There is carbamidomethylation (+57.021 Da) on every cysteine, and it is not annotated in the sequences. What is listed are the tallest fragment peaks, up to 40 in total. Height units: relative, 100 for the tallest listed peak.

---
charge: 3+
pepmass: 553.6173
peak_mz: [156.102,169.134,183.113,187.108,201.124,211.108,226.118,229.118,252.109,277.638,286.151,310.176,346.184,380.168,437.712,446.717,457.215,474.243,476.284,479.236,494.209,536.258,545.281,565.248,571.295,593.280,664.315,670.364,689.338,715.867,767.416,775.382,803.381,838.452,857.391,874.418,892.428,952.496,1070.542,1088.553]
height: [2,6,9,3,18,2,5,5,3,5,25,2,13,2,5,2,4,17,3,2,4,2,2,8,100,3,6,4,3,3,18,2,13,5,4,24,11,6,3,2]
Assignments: 346.18 y4+, 474.24 y5+ +Q, 571.30 y6+ +P, 286.15 y6++, 670.36 y7+ +V, 767.42 y8+ +P, 838.45 y9+ +A, 952.50 y10+ +N, 545.28 y11++ +H, 715.87 y14++ +VNQ, 229.12 b2+ +EV, 892.43 b8+, 446.72 b8++, 1088.55 b10+ +PV, 457.22 y5-NH3+, 277.64 y6-NH3++, 211.11 b2-H2O+, 310.18 b3-H2O+, 689.34 b6-H2O+, 803.38 b7-H2O+, 874.42 b8-H2O+, 437.71 b8-H2O++, 1070.54 b10-H2O+, 201.12 a2+, 226.12 int. PQ, 252.11 int. HN, 380.17 int. NQH, 479.24 int. VNQH, 494.21 int. NQHN
ID: EVVNQHNAPVPQGGRG (firm)
Chemical formula: C69H111N25O23 | Mass error: +1.0 ppm | Share of listed intensity explained: 86% | Cleavages seen: 9 of 15 | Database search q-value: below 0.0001 | Protein: Protein transport protein Sec23B (Sec23b, Q9D662) | Position in protein: 464-479 | Stretches of unproven order: E1-V2, V3-Q5, G13-G16

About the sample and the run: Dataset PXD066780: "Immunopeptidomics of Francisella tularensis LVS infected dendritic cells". Take into account that no protease digestion was applied to these peptides. Analysis was carried out on Q Exactive.